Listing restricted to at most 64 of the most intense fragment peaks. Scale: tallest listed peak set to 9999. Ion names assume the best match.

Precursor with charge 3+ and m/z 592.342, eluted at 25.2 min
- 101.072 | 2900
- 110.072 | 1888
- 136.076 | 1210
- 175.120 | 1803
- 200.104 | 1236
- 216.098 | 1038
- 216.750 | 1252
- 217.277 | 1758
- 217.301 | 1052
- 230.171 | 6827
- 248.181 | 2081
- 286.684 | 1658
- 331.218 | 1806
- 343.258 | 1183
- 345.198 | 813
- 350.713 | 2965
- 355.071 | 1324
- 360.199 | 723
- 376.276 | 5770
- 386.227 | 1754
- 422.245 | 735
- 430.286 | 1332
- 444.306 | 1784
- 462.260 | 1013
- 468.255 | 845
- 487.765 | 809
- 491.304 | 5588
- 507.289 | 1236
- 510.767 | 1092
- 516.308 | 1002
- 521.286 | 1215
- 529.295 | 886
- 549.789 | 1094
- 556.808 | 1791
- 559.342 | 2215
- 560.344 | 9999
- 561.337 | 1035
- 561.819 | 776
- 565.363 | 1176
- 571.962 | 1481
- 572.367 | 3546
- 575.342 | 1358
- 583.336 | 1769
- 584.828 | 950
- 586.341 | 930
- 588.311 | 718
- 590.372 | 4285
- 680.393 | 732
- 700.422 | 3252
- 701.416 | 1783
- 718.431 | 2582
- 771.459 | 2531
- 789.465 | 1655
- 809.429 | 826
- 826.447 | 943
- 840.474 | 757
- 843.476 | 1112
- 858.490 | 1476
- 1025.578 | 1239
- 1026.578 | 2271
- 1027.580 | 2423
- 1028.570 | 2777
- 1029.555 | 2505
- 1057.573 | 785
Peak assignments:
mz,ion
101.072,immonium Q
230.171,cleaved tag
286.684,y3-H2O 2+
331.218,b1
350.713,y4-H2O 2+
376.276,y1
444.306,b2
491.304,y2
529.295,y8-H2O 2+
572.367,b3
586.341,p-H2O 3+
590.372,y3
700.422,b4
718.431,y4
771.459,b5
789.465,y5
840.474,b6-H2O
858.490,b6
Peptide call: [TMT6plex]-TLQQASQAQVDK[TMT6plex] (prob. 0.99)
Mods: a TMT 6/10/11-plex tag on the N-terminus and a TMT 6/10/11-plex tag on K12
Matched intensity: 42%
Bond coverage: 11 of 11
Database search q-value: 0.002
Protein match: Importin subunit beta-1 (Kpnb1, P52296)
Specificity: one end was not made by the enzyme
Order not fixed by the main ion series: none

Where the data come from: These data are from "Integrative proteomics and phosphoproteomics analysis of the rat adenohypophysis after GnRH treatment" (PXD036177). The sample was obtained from Rattus norvegicus. Conditions of this sample: material: adenohypophysis; multiplexed conditions: negative control and GnRH (gonadorelin) treated. The protein sample was treated with trypsin for digestion. Instrument used: Q Exactive HF. Fragmentation used: HCD.